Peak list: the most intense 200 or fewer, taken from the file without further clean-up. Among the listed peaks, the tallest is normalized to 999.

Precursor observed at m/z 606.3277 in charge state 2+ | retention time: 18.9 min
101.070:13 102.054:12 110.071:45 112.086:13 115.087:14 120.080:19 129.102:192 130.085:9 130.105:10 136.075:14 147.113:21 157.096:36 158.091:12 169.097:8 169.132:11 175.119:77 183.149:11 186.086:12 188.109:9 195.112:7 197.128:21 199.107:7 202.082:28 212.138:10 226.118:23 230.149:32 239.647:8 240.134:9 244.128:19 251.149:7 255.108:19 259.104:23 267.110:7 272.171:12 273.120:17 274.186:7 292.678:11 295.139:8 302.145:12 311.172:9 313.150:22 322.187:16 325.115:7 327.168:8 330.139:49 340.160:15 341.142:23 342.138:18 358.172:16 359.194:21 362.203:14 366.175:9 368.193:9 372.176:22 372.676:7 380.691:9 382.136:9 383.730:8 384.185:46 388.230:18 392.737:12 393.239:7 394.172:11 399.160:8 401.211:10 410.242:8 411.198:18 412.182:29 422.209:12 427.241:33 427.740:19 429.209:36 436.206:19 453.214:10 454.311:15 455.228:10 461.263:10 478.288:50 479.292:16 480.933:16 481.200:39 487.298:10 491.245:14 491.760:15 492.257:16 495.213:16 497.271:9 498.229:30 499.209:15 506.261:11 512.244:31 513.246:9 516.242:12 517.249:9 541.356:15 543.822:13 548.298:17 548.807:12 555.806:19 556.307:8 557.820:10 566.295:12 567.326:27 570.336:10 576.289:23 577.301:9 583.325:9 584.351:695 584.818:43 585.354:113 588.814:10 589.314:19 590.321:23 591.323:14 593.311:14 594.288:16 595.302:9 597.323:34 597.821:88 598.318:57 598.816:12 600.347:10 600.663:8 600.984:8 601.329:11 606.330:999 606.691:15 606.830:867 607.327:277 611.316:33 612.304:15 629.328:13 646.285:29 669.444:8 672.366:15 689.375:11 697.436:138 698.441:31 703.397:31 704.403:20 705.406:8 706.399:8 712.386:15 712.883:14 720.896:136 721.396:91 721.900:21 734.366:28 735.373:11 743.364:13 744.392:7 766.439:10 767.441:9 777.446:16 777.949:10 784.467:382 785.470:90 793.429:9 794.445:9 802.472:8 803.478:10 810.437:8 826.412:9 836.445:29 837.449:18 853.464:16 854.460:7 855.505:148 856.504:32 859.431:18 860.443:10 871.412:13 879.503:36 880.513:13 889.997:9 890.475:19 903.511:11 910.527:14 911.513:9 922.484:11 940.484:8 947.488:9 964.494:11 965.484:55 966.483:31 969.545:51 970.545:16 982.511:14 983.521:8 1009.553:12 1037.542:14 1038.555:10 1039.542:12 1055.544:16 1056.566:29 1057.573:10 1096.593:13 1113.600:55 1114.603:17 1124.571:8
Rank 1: TKEFIDRFR
Estimated confidence: very likely, 90%
Monoisotopic mass: 1210.6459 Da | Mass error: -4.1 ppm | Intensity explained: 42% | Backbone bonds with an ion: 8 of 8 | Neutral mass: 1210.641 Da | Residues the ladder does not order: none
Fragment annotation: 175.12 = y1; 322.19 = y2; 478.29 = y3; 593.31 = y4; 706.40 = y5; 853.46 = y6; 427.24 = y6++; 982.51 = y7; 491.76 = y7++; 555.81 = y8++; 230.15 = b2; 359.19 = b3; 506.26 = b4; 734.37 = b6; 890.48 = b7; 1037.54 = b8; 158.09 = y1-NH3; 461.26 = y3-NH3; 576.29 = y4-NH3; 689.38 = y5-NH3; 836.45 = y6-NH3; 964.49 = y7-H2O; 965.48 = y7-NH3; 212.14 = b2-H2O; 601.33 = b5-H2O; 1009.55 = a8; 597.32 = precursor-H2O++; 597.82 = precursor-NH3++; 606.33 = precursor++; 102.05 = imm(E); 112.09 = imm(R-NH3); 120.08 = imm(F); 427.74 = y6++ M+1; 479.29 = y3 M+1; 492.26 = y7++ M+1; 556.31 = y8++ M+1; 598.32 = precursor-NH3++ M+1; 598.82 = precursor-NH3++ M+2; 606.83 = precursor++ M+1; 607.33 = precursor++ M+2; 735.37 = b6 M+1; 837.45 = y6-NH3 M+1; 854.46 = y6 M+1; 966.48 = y7-NH3 M+1; 983.52 = y7 M+1

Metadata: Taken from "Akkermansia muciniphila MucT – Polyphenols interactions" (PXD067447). Material from Akkermansia muciniphila ATCC BAA-835 was analysed. Conditions of this sample: strain: MucT (ATCC BAA-835); material: cells; medium: basal medium; treatment: vehicle control; time: 21 h. Proteolytic enzyme: trypsin. Acquired on Orbitrap Exploris 480 with HCD.